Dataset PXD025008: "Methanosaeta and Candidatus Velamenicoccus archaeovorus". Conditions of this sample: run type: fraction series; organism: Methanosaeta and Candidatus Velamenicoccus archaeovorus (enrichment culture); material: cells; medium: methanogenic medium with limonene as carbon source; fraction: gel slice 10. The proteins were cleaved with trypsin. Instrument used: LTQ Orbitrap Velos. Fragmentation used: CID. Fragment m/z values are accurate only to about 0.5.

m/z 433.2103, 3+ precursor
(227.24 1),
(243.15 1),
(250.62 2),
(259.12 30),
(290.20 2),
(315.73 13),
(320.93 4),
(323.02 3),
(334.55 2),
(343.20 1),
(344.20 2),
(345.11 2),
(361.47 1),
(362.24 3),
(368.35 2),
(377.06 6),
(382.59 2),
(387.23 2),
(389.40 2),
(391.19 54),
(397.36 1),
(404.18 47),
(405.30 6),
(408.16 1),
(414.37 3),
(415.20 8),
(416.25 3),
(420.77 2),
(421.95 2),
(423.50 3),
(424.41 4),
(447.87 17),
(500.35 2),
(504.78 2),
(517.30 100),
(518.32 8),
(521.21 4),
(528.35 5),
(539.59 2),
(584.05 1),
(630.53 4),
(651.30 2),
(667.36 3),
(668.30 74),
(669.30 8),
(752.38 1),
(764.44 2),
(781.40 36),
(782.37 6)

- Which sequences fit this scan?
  {"NQYDFILNDR": "99%"}

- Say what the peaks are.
  y(4) 517.30
b(5) 668.30
b(6)++ 391.19
y(3) 404.18
b(6) 781.40
y(4)++ 259.12
b(7)++ 447.87
y(5)++ 315.73
y(4) M+1 518.32
b(5) M+1 669.30
y(3) M+1 405.30
b(6) M+1 782.37
y(8)++ 528.35
b(4) 521.21
y(6)++ 389.40